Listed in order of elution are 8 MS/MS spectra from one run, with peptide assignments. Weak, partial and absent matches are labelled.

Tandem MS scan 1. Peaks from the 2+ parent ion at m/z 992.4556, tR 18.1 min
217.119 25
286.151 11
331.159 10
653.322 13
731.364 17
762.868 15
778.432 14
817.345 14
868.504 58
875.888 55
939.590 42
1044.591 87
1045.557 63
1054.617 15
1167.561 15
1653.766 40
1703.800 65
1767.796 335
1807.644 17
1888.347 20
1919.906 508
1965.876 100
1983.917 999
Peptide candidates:
#1 ERHLNKM[Oxidation]QNHGYENPT | 0.90
Precursor error: -2.5 ppm
Bonds covered: 6 of 15
Order not fixed by the main ion series: E1-R2, H3-K6, M7-N9, H10-Y12, P15-T16
Fragment matches: 217.119 y2, 286.151 b2, 331.159 y3, 762.868 b12 2+, 778.432 b6, 817.345 y7, 875.888 b14-NH3 2+, 1167.561 b9, 1653.766 b13, 1703.800 b14-CH4SO, 1767.796 b14, 1983.917 precursor

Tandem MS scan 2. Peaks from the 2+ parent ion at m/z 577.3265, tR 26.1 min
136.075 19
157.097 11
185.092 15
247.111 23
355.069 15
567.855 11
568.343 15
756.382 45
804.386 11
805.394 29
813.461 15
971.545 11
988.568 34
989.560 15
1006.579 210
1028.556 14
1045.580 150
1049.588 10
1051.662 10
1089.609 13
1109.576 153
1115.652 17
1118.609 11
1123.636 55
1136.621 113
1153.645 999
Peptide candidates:
#1 SPRYKSLRF | 0.90
Precursor error: -1.7 ppm
Bonds covered: 3 of 8
Order not fixed by the main ion series: S1-P2, Y4-R8
Fragment matches: 136.075 immonium Y, 157.097 a2, 185.092 b2, 813.461 y6, 971.545 b8-NH3, 988.568 b8, 1049.588 y8-NH3, 1153.645 precursor

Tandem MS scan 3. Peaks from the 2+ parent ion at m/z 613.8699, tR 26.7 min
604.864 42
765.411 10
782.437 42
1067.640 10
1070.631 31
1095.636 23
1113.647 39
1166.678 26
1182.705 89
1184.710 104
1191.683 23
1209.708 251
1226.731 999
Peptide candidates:
#1 RPRRTDLTVL | 0.90
Precursor error: -0.2 ppm
Bonds covered: 3 of 9
Order not fixed by the main ion series: P2-D6, L7-V9
Fragment matches: 604.864 precursor-H2O 2+, 765.411 b6-NH3, 782.437 b6, 1067.640 a9, 1070.631 y9, 1095.636 b9, 1226.731 precursor

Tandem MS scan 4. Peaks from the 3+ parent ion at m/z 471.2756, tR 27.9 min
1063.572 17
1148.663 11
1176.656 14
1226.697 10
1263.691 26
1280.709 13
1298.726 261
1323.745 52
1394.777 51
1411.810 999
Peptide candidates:
#1 APRASERGVRLSL | 0.60
Fragment matches: 1063.572 b10-NH3, 1176.656 b11-NH3, 1226.697 y11-NH3, 1263.691 b12-NH3, 1280.709 b12, 1323.745 y12-NH3, 1411.810 precursor

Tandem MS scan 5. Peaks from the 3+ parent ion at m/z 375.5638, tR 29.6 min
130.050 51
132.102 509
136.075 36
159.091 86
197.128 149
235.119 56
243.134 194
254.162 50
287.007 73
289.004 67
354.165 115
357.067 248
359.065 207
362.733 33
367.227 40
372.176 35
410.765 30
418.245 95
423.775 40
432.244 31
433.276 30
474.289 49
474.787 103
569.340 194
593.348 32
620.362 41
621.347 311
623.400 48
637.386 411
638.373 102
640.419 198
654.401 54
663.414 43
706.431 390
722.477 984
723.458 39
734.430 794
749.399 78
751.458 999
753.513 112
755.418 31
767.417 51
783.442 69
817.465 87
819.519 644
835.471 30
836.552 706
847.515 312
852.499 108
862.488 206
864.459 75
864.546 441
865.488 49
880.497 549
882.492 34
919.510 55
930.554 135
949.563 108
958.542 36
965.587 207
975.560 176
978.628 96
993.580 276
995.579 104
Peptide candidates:
#1 LPRKGAQLEL | 0.90
Precursor error: -1.6 ppm
Bonds covered: 4 of 9
Order not fixed by the main ion series: L1-A6
Fragment matches: 132.102 y1, 243.134 y2-H2O, 367.227 b7-H2O 2+, 423.775 b8-H2O 2+, 623.400 b6, 638.373 int(PRKGAQ), 723.458 a7, 734.430 b7-NH3, 751.458 b7, 836.552 a8, 847.515 b8-NH3, 864.546 b8, 965.587 a9, 975.560 b9-H2O, 993.580 b9

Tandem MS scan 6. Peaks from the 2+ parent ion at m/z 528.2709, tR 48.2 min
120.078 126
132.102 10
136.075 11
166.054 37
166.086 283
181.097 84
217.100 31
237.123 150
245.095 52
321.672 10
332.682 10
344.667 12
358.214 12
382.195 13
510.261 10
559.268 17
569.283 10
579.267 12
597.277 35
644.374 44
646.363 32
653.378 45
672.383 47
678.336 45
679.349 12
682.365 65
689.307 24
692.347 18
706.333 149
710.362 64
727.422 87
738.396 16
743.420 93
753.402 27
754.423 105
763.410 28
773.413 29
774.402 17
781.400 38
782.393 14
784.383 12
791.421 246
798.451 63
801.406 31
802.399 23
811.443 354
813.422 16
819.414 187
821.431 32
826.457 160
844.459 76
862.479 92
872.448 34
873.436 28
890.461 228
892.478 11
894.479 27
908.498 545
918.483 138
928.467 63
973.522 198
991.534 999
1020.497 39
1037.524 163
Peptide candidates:
#1 M[Oxidation]PGTRFIAF | 0.99
Precursor error: +0.2 ppm
Bonds covered: 8 of 8
Order not fixed by the main ion series: none
Fragment matches: 120.078 immonium F, 166.086 y1, 181.097 b2-CH4SO, 217.100 a2, 237.123 y2, 245.095 b2, 344.667 b6-H2O 2+, 559.268 b5, 653.378 y5, 672.383 int(PGTRFI), 678.336 a6, 689.307 b6-NH3, 706.333 b6, 754.423 y6, 791.421 a7, 801.406 b7-H2O, 802.399 b7-NH3, 811.443 y7, 819.414 b7, 826.457 b8-CH4SO, 872.448 b8-H2O, 873.436 b8-NH3, 890.461 b8, 908.498 y8

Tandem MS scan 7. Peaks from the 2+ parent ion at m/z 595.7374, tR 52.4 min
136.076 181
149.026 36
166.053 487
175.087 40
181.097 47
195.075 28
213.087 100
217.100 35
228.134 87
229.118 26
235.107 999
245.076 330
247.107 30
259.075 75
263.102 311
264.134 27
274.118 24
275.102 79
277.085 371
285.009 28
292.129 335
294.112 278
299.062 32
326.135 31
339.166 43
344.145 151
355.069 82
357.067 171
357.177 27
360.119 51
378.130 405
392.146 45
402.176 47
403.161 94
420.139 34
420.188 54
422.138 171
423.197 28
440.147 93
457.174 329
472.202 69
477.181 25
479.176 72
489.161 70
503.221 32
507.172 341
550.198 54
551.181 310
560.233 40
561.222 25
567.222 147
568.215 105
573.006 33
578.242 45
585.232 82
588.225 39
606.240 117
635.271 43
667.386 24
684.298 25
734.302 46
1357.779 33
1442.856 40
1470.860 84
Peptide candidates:
#1 DFDEVQYQM[Oxidation] | 0.99
Precursor error: +0.4 ppm
Bonds covered: 7 of 8
Order not fixed by the main ion series: D1-F2
Fragment matches: 136.076 immonium Y, 166.053 y1, 228.134 int(VQ), 229.118 int(EV), 235.107 a2, 245.076 int(DE), 263.102 b2, 264.134 int(QY-CO), 277.085 y2-NH3, 292.129 int(QY), 294.112 y2, 326.135 int(DEV-H2O), 339.166 int(EVQ-H2O), 344.145 int(DEV), 357.177 int(EVQ), 360.119 b3-H2O, 378.130 b3, 392.146 int(FDE), 420.188 int(QYQ), 440.147 y3-NH3, 457.174 y3, 472.202 int(DEVQ), 479.176 a4, 489.161 b4-H2O, 507.172 b4, 567.222 y4-H2O, 578.242 a5, 585.232 y4, 588.225 b5-H2O, 606.240 b5, 684.298 y5, 734.302 b6

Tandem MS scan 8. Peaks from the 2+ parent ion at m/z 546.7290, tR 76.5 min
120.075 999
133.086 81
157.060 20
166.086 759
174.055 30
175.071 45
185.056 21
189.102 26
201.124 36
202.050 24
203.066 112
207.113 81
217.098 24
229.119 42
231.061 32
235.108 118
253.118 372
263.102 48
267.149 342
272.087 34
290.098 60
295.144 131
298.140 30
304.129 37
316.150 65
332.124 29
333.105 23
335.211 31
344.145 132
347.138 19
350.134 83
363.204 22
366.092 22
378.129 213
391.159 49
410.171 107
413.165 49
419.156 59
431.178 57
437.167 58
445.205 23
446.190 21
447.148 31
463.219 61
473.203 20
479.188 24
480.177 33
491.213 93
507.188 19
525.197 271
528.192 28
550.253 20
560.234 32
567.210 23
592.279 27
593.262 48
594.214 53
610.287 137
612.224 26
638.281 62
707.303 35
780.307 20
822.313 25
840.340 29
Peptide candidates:
#1 FFDDLSDSF | 0.99
Precursor error: -1.2 ppm
Bonds covered: 6 of 8
Order not fixed by the main ion series: S6-D7
Fragment matches: 166.086 y1, 175.071 int(SD-CO), 185.056 int(SD-H2O), 201.124 int(LS), 203.066 int(SD), 229.119 int(DL), 231.061 int(DD), 235.108 y2-H2O, 253.118 y2, 263.102 int(FD), 267.149 a2, 272.087 int(SDS-H2O), 290.098 int(SDS), 295.144 b2, 298.140 int(DLS-H2O), 316.150 int(DLS), 344.145 int(DDL), 350.134 y3-H2O, 378.129 int(FDD), 410.171 b3, 431.178 int(DDLS), 437.167 y4-H2O, 491.213 int(FDDL), 507.188 b4-H2O, 525.197 b4, 550.253 y5-H2O, 610.287 a5, 638.281 b5, 707.303 b6-H2O, 780.307 y7-H2O, 840.340 b7

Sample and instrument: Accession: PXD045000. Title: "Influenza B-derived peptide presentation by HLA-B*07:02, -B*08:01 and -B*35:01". The sample was taken from Homo sapiens. Conditions of this sample: strain: C1R.B*07:02; material: B-lymphoblastoid cells; genotype: transfected with HLA-B*07:02; treatment: uninfected; extract: HLA class I peptides immunopurified with W6/32 antibody; fraction: pool 7. No protease was used to prepare these peptides. Recorded on Q Exactive.